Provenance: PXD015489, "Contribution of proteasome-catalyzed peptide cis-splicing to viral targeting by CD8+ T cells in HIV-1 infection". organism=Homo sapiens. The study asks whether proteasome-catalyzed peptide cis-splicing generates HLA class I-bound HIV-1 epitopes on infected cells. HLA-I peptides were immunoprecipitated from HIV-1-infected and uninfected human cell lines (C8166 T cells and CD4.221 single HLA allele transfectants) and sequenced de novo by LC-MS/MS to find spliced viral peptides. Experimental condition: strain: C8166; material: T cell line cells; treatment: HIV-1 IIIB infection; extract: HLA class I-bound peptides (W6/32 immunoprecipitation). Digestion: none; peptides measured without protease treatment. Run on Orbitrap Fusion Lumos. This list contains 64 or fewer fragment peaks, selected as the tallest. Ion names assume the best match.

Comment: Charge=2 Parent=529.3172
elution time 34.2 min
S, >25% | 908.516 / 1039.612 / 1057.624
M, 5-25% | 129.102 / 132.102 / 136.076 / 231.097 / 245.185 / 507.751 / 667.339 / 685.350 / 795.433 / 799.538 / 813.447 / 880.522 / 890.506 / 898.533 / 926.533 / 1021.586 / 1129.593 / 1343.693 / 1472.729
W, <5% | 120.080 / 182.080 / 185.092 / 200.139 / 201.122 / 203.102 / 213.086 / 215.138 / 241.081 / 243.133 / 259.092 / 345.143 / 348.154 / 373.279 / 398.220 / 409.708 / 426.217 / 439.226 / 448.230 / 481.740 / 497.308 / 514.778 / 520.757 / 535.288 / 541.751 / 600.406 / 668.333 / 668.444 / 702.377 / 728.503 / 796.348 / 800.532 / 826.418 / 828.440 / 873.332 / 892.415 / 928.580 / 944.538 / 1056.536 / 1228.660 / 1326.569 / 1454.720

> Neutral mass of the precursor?
Applying (m/z − 1.00728) × 2 yields 1056.620 Da.

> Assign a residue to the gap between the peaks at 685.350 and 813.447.
A difference of 128.097 is observed; it matches lysine (K), residue mass 128.095.

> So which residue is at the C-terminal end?
The residue is leucine or isoleucine (L/I).

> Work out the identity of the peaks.
132.102 (y1 +L), 245.185 (y2 +L), 373.279 (y3 +K), 600.406 (y5 +NI), 728.503 (y6 +K), 799.538 (y7 +A), 928.580 (y8 +E), 259.092 (b2 +EE), 685.350 (b6), 813.447 (b7 +K), 926.533 (b8 +L), 241.081 (b2-18), 667.339 (b6-18), 795.433 (b7-18), 398.220 (b7-18^2), 908.516 (b8-18), 231.097 (a2), 898.533 (a8), 1057.624 (p)

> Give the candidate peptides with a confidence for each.
  EEAKNIKLL | 0.99

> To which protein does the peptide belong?
tRNA methyltransferase 10 homolog C (TRMT10C, Q7L0Y3), residues 158 to 166.